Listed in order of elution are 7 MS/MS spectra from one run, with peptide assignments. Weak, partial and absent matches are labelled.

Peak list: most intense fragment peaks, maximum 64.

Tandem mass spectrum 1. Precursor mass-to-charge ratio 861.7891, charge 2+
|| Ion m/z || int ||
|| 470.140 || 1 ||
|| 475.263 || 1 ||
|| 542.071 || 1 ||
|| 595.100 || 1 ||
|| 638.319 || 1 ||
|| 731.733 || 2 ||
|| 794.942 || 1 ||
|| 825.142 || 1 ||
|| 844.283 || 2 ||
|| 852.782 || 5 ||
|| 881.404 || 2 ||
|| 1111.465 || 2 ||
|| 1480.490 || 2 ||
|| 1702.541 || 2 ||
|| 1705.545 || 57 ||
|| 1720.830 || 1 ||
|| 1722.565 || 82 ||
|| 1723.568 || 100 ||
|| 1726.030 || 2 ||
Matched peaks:
- y4+, 475.263
- y5+ +Y, 638.319
- y7+ +NE, 881.404
- y12-NH3++, 731.733
- b7-NH3+, 825.142
- parent-H2O++, 852.782
- parent+, 1722.565
- parent+ isotope, 1723.568
Rank 1: QDEDADDNEYNVSR and an iron(III) ion in place of three protons (+52.911 Da), position not fixed by the fragments
Reliability: 40%
Measured neutral mass: 1721.564 Da

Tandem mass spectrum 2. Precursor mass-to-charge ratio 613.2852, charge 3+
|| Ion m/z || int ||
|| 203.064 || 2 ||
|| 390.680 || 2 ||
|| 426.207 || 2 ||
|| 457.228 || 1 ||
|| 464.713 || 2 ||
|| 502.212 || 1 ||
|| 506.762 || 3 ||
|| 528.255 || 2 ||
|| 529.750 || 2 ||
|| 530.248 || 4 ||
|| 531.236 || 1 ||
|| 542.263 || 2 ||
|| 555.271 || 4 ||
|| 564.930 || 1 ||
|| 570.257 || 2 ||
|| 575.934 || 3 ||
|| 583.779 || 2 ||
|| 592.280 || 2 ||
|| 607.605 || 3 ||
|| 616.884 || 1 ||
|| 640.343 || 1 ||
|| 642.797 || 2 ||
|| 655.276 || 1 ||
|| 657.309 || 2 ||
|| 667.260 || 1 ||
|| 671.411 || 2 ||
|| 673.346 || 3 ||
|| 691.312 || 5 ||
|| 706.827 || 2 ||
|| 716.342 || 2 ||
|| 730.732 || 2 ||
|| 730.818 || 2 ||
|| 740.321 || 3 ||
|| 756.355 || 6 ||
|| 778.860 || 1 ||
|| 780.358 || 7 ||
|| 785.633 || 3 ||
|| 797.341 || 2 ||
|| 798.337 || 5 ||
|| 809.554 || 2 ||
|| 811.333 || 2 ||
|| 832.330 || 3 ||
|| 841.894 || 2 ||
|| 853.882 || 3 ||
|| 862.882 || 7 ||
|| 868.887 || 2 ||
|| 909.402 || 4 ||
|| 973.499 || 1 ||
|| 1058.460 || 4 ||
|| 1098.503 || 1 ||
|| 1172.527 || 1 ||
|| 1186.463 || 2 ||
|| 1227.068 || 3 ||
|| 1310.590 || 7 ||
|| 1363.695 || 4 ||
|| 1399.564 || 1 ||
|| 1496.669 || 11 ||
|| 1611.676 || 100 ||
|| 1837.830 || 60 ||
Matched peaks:
- y4+, 426.207
- y7+ +PEQ, 780.358
- y7++, 390.680
- y8+ +E, 909.402
- y12+, 1310.590
- y13++ +A, 691.312
- y14+ +D, 1496.669
- y15+ +D, 1611.676
- y16++ +L, 862.882
- b4+, 457.228
- b5+ +A, 528.255
- b10++, 529.750
- b12++ +PE, 642.797
- b13++ +Q, 706.827
- b14++ +V, 756.355
- b16++ +NG, 841.894
- y14-NH3++, 740.321
- y15-H2O++, 797.341
- y16-H2O++, 853.882
- parent-NH3+++, 607.605
Rank 1: LLDDASEGKEPEQVNGH
Reliability: 99%
Formula: C76H120N22O31; Protein match: Coatomer subunit beta (PDIGIT_LOCUS931, A0A9W4U2C7); Location: 493-509; Organism: Periconia digitata; Measured neutral mass: 1836.834 Da

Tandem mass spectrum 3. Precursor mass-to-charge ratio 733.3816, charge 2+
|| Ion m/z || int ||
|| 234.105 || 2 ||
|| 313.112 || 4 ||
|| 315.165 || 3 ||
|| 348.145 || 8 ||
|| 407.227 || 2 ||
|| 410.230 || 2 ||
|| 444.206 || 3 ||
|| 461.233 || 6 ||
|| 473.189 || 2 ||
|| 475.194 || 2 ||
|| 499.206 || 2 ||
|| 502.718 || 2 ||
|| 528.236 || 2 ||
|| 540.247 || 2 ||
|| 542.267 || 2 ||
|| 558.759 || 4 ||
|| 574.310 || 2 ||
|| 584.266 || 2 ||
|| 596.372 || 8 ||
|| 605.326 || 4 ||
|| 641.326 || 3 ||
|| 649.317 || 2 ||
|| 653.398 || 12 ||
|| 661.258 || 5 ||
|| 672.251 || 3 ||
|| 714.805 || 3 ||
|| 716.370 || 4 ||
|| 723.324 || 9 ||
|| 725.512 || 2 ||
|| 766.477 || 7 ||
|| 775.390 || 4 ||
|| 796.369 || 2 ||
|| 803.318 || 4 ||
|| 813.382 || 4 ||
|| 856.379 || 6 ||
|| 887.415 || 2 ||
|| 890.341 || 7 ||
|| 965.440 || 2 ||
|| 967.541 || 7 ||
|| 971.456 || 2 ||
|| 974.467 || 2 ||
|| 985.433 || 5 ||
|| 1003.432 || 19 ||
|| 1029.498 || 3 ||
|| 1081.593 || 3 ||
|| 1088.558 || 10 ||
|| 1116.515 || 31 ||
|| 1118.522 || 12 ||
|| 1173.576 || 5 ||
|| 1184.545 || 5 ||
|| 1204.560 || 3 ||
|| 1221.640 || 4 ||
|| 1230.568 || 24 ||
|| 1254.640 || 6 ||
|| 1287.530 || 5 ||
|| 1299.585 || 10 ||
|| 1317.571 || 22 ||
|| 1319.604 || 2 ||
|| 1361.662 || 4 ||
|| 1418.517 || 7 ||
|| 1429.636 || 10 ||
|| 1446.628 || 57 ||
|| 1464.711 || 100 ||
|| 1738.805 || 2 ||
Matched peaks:
- y6+, 596.372
- y7+ +G, 653.398
- y8+ +L, 766.477
- y10+ +SN, 967.541
- y11+ +N, 1081.593
- y12++ +Q, 605.326
- b9+, 813.382
- b9-NH3+, 796.369
Rank 1: GGAAQNSNLGPPGVVK
Reliability: 80%
Measured neutral mass: 1464.749 Da

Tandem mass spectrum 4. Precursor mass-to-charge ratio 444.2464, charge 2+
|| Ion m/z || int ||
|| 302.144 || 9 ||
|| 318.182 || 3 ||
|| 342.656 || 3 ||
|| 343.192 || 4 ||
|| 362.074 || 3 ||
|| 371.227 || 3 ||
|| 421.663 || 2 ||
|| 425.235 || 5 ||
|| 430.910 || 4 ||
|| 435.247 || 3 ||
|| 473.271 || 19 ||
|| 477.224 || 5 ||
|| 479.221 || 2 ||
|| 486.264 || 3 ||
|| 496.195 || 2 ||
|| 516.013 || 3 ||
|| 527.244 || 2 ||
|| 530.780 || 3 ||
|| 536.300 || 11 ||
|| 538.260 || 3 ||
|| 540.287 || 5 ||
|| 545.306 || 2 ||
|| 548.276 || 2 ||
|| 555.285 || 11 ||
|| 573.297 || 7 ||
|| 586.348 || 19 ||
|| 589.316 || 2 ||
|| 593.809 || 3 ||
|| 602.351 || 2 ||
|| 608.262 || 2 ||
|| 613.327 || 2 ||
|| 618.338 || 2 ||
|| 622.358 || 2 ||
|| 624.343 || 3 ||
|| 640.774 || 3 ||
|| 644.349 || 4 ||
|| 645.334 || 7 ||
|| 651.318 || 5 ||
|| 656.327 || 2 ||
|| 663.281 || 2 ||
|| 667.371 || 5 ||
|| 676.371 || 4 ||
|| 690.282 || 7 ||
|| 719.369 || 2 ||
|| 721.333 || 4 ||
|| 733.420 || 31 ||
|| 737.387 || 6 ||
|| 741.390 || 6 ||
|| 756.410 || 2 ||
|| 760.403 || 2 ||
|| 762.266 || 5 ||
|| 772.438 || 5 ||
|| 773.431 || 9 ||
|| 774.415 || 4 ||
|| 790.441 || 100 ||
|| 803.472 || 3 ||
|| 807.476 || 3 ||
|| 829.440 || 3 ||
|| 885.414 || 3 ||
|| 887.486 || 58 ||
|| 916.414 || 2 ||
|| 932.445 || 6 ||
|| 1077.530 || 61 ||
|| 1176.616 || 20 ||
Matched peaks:
- y5+, 473.271
- y6+ +L, 586.348
- y7+ +F, 733.420
- y8+ +G, 790.441
- b3+ +PGF, 302.144
- b5+ +LA, 486.264
- b6+ +S, 573.297
- b7+ +A, 644.349
- b8+ +P, 741.390
- y8-H2O+, 772.438
- y8-NH3+, 773.431
- b6-H2O+, 555.285
- a6+, 545.306
- parent-H2O++, 435.247
- GFL internal, 318.182
Rank 1: PGFLASAPK
Reliability: 99%
Formula: C42H66N10O11; Protein match: FAD/NAD(P)-binding domain-containing protein (PDIGIT_LOCUS12401, A0A9W4UP32); Location: 181-189; Organism: Periconia digitata; Measured neutral mass: 886.478 Da

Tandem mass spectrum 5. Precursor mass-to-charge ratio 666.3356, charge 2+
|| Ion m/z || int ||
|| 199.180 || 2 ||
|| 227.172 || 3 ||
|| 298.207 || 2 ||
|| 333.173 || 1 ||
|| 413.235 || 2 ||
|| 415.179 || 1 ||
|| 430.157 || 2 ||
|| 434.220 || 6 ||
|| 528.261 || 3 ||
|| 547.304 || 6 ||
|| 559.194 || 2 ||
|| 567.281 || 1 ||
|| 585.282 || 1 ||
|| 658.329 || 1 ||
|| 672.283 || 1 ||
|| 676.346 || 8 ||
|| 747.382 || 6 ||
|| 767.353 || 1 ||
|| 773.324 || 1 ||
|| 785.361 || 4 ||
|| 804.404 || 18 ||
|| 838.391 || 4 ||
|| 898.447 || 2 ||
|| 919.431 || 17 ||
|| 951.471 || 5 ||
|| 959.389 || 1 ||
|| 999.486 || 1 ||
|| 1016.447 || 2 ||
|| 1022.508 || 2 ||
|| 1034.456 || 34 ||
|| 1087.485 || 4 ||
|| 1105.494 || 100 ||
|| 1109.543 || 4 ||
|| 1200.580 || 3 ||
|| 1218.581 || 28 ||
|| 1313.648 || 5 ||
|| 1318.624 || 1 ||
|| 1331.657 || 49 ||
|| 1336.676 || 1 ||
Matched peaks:
- y3+ +ADK, 333.173
- y4+ +T, 434.220
- y5+ +I, 547.304
- y6+ +E, 676.346
- y7+ +A, 747.382
- y8+ +G, 804.404
- y9+ +D, 919.431
- y10+ +D, 1034.456
- y11+ +A, 1105.494
- y12+ +L, 1218.581
- b2+ +IL, 227.172
- b3+ +A, 298.207
- b4+ +D, 413.235
- b5+ +D, 528.261
- b6+ +G, 585.282
- b8+ +AE, 785.361
- b9+ +I, 898.447
- b10+ +T, 999.486
- y6-H2O+, 658.329
- y10-H2O+, 1016.447
- y11-H2O+, 1087.485
- y12-H2O+, 1200.580
- b6-H2O+, 567.281
- b8-H2O+, 767.353
- a2+, 199.180
- parent+, 1331.657
- LADD internal, 415.179
Rank 1: ILADDGAEITADK
Reliability: 99%
Formula: C56H94N14O23; Protein match: Large ribosomal subunit protein P1 (PDIGIT_LOCUS11684, A0A9W4XNM5); Location: 14-26; Organism: Periconia digitata; Measured neutral mass: 1330.657 Da

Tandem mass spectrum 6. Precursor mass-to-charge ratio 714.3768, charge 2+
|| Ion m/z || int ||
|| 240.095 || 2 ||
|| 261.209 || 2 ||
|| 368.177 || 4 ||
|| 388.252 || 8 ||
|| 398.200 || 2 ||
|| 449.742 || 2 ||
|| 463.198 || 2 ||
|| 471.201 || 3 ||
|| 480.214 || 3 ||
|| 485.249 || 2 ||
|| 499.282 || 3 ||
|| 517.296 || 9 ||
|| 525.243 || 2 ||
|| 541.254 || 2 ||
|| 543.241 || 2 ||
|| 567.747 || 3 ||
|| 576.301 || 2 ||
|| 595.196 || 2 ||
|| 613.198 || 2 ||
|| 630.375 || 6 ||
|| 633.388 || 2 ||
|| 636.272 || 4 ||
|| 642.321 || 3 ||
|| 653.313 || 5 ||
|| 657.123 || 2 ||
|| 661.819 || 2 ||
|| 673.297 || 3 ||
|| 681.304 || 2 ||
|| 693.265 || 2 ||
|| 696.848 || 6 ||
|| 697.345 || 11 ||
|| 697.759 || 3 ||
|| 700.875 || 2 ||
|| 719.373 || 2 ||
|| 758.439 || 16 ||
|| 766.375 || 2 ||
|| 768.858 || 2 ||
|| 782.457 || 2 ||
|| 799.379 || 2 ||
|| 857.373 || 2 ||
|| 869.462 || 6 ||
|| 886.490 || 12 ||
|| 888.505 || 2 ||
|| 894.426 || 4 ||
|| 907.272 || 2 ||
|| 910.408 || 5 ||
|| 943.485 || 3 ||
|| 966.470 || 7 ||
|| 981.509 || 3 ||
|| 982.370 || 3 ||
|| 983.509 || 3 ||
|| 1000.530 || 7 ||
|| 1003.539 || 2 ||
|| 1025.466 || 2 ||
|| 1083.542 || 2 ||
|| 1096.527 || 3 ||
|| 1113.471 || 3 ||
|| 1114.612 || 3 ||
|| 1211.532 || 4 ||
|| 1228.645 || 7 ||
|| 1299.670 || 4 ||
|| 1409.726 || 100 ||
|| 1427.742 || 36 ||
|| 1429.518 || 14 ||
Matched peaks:
- y3+ +QIK, 388.252
- y4+ +E, 517.296
- y5+ +I, 630.375
- y6+ +Q, 758.439
- y7+ +Q, 886.490
- y8+ +N, 1000.530
- y10+ +DL, 1228.645
- y11+ +A, 1299.670
- y4-H2O+, 499.282
- y7-NH3+, 869.462
- y8-NH3+, 983.509
- b8-NH3+, 894.426
- parent+, 1427.742
Rank 1: QADLNQQIEQIK
Reliability: 99%
Formula: C60H102N18O22; Protein match: t-SNARE coiled-coil homology domain-containing protein (PDIGIT_LOCUS1548, A0A9W4U486); Location: 25-36; Organism: Periconia digitata; Measured neutral mass: 1426.739 Da

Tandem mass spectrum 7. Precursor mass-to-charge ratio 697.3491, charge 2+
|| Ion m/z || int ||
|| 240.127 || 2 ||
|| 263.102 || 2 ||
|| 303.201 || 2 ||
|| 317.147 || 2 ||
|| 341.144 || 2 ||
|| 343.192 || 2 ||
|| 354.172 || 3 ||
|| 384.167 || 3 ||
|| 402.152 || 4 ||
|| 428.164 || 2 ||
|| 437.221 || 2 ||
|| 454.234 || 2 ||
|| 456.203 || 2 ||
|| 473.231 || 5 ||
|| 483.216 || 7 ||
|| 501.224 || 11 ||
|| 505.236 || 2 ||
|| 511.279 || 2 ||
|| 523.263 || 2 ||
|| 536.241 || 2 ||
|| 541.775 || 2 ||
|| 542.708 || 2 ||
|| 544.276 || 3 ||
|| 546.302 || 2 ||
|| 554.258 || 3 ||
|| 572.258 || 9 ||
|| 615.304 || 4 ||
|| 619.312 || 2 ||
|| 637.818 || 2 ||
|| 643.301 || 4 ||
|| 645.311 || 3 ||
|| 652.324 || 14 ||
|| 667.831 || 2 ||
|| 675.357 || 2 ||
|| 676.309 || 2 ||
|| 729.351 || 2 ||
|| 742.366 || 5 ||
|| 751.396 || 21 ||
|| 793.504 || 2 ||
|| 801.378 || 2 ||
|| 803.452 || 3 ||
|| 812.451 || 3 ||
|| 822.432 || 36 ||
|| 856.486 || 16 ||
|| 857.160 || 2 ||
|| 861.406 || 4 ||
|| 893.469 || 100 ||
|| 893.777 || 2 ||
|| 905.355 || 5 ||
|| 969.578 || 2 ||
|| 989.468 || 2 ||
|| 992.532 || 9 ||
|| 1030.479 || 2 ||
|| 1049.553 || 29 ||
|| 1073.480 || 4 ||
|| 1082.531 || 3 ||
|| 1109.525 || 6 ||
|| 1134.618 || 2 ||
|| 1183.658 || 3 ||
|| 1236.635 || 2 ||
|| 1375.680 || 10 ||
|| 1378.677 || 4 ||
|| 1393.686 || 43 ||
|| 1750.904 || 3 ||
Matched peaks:
- y3+ +VGK, 303.201
- y6+ +FDS, 652.324
- y7+ +V, 751.396
- y8+ +A, 822.432
- y9+ +A, 893.469
- y10+ +V, 992.532
- y11+ +G, 1049.553
- b5+, 402.152
- b6+ +V, 501.224
- b7+ +A, 572.258
- b8+ +A, 643.301
- b9+ +V, 742.366
- y14-H2O++, 637.818
- b6-H2O+, 483.216
- b7-H2O+, 554.258
- b12-H2O+, 1073.480
- a6+, 473.231
- a8+, 615.304
- parent+, 1393.686
- FD internal, 263.102
Rank 1: TGGEGVAAVFDSVGK
Reliability: 99%
Formula: C60H96N16O22; Protein match: Probable quinone oxidoreductase (PDIGIT_LOCUS1928, A0A9W4U4Y0); Location: 281-295; Organism: Periconia digitata; Measured neutral mass: 1392.684 Da

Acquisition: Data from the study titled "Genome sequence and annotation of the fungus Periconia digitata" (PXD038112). organism=Periconia digitata. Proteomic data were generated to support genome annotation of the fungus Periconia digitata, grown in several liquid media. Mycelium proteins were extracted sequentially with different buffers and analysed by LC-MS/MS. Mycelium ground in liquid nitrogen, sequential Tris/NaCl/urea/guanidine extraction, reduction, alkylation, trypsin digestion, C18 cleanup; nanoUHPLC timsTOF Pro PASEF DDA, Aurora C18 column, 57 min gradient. Sample details: strain: Y3 (CNCM I-4278); material: mycelium. The proteins underwent trypsin digestion. Acquisition was done on timsTOF Pro.